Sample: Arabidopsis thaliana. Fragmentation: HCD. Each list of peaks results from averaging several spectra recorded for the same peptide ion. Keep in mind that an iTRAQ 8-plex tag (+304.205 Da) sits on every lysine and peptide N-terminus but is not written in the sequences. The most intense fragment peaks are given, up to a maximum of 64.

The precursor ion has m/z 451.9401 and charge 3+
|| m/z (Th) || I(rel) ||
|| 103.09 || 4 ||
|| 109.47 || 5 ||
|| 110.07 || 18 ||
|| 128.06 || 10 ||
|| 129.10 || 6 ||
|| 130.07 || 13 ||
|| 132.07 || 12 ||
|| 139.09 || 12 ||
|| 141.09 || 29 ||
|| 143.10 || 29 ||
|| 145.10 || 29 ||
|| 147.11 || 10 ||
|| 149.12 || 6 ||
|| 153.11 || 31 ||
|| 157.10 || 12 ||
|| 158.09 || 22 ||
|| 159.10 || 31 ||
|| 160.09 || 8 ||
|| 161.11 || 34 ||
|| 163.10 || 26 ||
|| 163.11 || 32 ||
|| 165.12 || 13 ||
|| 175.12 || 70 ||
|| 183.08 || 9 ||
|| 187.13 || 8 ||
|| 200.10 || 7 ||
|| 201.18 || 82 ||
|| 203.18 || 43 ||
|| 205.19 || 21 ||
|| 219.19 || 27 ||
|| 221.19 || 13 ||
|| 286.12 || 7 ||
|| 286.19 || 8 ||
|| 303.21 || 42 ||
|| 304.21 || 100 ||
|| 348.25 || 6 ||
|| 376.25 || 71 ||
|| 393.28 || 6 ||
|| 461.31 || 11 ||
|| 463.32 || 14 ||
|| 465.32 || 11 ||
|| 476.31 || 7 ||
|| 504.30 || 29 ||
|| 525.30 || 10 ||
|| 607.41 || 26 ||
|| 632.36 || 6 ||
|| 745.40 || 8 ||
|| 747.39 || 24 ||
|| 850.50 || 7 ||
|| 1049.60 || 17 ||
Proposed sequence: AQAGDKR [firm]
Modified residues: only the fixed ones; Elemental formula: C43[13C]14H100N18[15N]2O17
Interpreted peaks:
158.09  y1-NH3
175.12  y1
304.21  y2++
348.25  a1
376.25  b1
476.31  a2
504.30  b2
607.41  y2
632.36  b4
747.39  b5
850.50  y5